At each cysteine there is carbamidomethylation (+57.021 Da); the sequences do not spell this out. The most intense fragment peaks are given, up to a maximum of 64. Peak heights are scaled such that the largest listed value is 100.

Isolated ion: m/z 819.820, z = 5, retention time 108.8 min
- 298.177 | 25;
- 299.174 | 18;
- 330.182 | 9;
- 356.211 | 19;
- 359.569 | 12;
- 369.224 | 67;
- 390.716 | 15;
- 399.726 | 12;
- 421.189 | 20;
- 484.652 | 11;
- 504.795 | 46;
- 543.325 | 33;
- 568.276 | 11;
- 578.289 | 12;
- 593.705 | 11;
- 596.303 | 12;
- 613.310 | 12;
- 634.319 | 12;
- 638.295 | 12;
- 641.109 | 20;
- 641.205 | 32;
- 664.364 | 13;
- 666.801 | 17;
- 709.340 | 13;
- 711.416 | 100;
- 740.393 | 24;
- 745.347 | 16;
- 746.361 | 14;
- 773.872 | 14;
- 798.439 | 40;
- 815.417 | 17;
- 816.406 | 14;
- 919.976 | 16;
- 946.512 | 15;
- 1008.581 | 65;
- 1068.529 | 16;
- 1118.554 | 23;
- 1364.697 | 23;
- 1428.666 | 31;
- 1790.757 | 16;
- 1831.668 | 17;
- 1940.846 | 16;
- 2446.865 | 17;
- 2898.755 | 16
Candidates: {"FPPGLEVAEQSSGELGPGNEPAAHSLWDLTPLSPAPLASR": "tentative"}
Fragment matches: 543.325: y5 | 711.416: y7 +PA | 356.211: y7 2+ | 798.439: y8 +S | 399.726: y8 2+ | 1008.581: y10 +PL | 504.795: y10 2+ | 740.393: b7 | 1068.529: b10 +AEQ | 1428.666: b14 | 299.174: y6-NH3 2+ | 390.716: y8-H2O 2+ | 816.406: parent-NH3 5+ | 298.177: internal PLS

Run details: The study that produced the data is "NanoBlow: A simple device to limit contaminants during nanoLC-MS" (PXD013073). Sample from Mus musculus. Experimental condition: material: brain tryptic digest; dose: 100 ng peptide injected. Digestion of the proteins employed trypsin. Instrument used: Q Exactive. Fragmentation used: HCD.